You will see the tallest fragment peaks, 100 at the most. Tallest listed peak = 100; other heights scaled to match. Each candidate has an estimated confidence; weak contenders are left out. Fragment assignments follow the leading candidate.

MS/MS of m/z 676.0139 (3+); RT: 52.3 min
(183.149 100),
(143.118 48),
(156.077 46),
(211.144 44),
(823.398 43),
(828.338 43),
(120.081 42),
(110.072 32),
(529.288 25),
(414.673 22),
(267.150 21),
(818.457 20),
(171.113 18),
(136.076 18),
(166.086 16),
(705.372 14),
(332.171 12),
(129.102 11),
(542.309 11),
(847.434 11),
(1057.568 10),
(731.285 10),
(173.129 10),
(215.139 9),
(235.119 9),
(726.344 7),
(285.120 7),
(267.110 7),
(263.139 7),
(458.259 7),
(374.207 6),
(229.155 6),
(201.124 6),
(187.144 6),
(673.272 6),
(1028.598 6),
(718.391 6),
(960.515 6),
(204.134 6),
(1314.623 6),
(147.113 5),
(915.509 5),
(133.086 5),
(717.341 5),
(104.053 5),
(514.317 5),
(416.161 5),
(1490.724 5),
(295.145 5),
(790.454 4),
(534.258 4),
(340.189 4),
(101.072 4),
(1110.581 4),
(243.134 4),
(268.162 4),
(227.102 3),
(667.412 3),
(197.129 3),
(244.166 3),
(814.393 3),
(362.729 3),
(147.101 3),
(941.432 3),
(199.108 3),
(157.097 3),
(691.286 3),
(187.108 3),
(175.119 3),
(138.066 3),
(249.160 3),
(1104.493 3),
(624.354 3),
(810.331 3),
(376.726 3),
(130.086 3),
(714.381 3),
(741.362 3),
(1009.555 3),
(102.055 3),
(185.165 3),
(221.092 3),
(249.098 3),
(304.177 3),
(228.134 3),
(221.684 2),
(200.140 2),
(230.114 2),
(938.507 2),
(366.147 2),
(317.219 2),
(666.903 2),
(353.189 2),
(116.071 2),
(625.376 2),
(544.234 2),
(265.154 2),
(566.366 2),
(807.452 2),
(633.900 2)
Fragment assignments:
Imm-E	102.055
Imm-M	104.053
Imm-H	110.072
Imm-Y	136.076
y1-H2O	138.066
a2	143.118
y1	156.077
b2	171.113
y2-H2O	267.110
y2	285.120
internal PPH	332.171
y6++	366.147
internal PIY	374.207
y7++	414.673
y3	416.161
internal PIPPH	542.309
internal PPSMME	673.272
internal PPHPIY	705.372
y12-H2O++	717.341
y12++	726.344
y6	731.285
y7-H2O	810.331
y14-H2O++	814.393
y14++	823.398
y7	828.338
y9	1104.493
y11	1314.623
Putative peptide: AVPIPPHPIYIPPSMMEH - near certain, 99%
Modified residues: none; Chemical formula: C95H144N22O23S2; Monoisotopic mass: 2025.0216 Da; Matched intensity: 42%; Backbone bonds with an ion: 10 of 17; Neutral mass: 2025.020 Da; Termini: one end was not made by the enzyme; Order not shown by the fragments: A1-V2, P3-I4, P8-I9, Y10-I11, P13-M15

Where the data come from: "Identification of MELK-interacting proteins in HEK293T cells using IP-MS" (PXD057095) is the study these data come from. The analysed material came from Homo sapiens. Experimental condition: strain: HEK293T; material: cell lysate; extract: anti-FLAG immunoprecipitate, 3×FLAG peptide eluate; time: 48 h after transfection. Proteins were digested with trypsin. MS/MS on Q Exactive HF, fragmentation by HCD.